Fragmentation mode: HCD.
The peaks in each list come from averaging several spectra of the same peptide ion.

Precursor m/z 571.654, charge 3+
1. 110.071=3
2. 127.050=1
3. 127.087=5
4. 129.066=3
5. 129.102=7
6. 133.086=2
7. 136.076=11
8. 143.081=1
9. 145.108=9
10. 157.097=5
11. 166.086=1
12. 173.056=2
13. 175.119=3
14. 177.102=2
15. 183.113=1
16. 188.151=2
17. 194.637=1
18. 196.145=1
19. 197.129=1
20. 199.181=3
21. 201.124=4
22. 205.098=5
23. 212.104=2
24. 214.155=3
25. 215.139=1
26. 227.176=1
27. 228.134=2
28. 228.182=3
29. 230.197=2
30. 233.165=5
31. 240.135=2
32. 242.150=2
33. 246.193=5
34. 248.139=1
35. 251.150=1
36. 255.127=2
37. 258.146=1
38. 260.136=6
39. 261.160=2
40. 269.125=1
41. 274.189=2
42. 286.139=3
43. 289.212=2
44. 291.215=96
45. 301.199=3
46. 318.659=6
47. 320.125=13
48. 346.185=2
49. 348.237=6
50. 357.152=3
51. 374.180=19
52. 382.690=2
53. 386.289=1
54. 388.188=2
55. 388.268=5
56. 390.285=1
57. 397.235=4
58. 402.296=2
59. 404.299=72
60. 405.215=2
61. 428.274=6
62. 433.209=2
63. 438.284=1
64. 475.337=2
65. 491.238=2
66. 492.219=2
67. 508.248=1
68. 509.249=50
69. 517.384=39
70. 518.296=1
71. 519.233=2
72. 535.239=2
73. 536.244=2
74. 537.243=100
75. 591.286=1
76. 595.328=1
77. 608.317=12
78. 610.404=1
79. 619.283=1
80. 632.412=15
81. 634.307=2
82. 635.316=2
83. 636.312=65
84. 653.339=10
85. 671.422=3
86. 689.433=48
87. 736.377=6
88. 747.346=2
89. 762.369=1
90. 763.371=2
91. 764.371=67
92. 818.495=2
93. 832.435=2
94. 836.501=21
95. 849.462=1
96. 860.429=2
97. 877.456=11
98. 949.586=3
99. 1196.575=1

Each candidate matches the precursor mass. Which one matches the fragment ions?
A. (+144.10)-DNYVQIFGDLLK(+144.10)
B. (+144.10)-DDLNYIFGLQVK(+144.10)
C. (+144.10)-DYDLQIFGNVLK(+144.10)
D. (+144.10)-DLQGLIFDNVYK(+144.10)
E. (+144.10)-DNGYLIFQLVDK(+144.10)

Selected: A, (+144.10)-DNYVQIFGDLLK(+144.10). b and y ion matches: 14 for A, 3 for B, 3 for C, 2 for D and 3 for E.

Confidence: 0.99
Marked peaks:
136.076 → immonium Y
145.108 → whole tag
173.056 → GD internal
177.102 → FG-CO internal
199.181 → LL-CO internal
205.098 → FG internal
214.155 → QI-CO internal
227.176 → LL internal
228.134 → VQ internal
233.165 → IF-CO internal
242.150 → QI internal
260.136 → b1
261.160 → IF internal
274.189 → y1-NH3
286.139 → GDL internal
291.215 → y1
320.125 → FGD internal
346.185 → a2
357.152 → b2-NH3
374.180 → b2
386.289 → y2-H2O
404.299 → y2
433.209 → IFGD internal
509.249 → a3
517.384 → y3
519.233 → b3-H2O
537.243 → b3
608.317 → a4
619.283 → b4-NH3
632.412 → y4
636.312 → b4
671.422 → y5-H2O
689.433 → y5
736.377 → a5
747.346 → b5-NH3
764.371 → b5
818.495 → y6-H2O
836.501 → y6
849.462 → a6
860.429 → b6-NH3
877.456 → b6
949.586 → y7
1196.575 → b9